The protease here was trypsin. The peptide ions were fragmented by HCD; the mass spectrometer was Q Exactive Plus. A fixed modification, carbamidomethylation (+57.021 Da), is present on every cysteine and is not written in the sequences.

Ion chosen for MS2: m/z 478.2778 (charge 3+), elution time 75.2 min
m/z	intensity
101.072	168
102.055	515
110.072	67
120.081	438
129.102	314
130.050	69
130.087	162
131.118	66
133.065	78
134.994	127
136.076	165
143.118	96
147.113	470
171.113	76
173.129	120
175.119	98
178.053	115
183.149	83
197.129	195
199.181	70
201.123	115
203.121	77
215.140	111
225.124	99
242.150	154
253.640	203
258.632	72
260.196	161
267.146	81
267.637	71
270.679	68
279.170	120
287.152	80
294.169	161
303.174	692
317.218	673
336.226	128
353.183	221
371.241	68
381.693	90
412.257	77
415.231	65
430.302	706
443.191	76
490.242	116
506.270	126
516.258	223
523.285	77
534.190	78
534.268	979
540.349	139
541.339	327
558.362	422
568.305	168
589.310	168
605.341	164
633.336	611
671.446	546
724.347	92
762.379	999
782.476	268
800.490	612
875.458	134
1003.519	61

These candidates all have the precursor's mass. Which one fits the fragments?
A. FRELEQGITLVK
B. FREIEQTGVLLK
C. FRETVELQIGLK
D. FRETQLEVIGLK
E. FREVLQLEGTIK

C, sequence FRETVELQIGLK.

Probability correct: 99%
Annotated peaks: 101.072 [imm(Q)], 102.055 [imm(E)], 120.081 [imm(F)], 129.102 [y1-H2O+], 130.087 [y1-NH3+], 143.118 [int IG-CO], 147.113 [y1+], 171.113 [int IG], 173.129 [int TV-CO], 201.123 [int TV], 242.150 [int LQ], 258.632 [b4-H2O++], 260.196 [y2+], 267.637 [b4++], 287.152 [b2-NH3+], 317.218 [y3+], 336.226 [y6++], 381.693 [b6++], 412.257 [int LQIG], 430.302 [y4+], 506.270 [a4+], 516.258 [b4-H2O+], 534.268 [b4+], 541.339 [y5-NH3+], 558.362 [y5+], 605.341 [a5+], 633.336 [b5+], 671.446 [y6+], 762.379 [b6+], 782.476 [y7-H2O+], 800.490 [y7+], 875.458 [b7+], 1003.519 [b8+]